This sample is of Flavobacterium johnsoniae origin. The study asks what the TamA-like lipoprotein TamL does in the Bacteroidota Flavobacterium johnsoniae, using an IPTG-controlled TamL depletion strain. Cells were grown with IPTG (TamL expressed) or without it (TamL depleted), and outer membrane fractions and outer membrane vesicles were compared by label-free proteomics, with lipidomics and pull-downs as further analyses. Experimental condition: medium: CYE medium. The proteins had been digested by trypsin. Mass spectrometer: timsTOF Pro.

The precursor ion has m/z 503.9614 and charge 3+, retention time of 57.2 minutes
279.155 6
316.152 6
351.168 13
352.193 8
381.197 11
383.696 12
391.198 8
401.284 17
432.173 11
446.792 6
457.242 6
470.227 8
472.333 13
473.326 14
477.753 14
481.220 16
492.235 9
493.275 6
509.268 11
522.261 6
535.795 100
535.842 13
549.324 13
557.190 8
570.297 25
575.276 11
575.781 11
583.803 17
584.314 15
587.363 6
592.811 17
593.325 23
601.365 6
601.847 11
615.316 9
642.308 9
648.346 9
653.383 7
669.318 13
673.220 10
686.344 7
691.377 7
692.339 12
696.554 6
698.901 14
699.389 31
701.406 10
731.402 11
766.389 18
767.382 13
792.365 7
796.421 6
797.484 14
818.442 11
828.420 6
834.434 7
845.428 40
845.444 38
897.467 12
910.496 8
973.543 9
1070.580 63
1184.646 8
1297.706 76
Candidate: LVINPKDEEALIR
Confidence in the match: high, 99%
Modified residues: none
Calculated mass: 1508.8562 Da
Backbone bonds with an ion: 9 of 12
Observed mass: 1508.862 Da
Residues whose order the peaks leave open: D7-E8, L11-R13
Peaks accounted for: y3 at 401.284, int. PKDE at 470.227, y4 at 472.333, y9 2+ at 535.795, y10-H2O 2+ at 583.803, y10-NH3 2+ at 584.314, y10 2+ at 592.811, y5 at 601.365, y12 2+ at 698.901, y7-NH3 at 828.420, y7 at 845.444, y8 at 973.543, y9 at 1070.580, y10 at 1184.646, y11 at 1297.706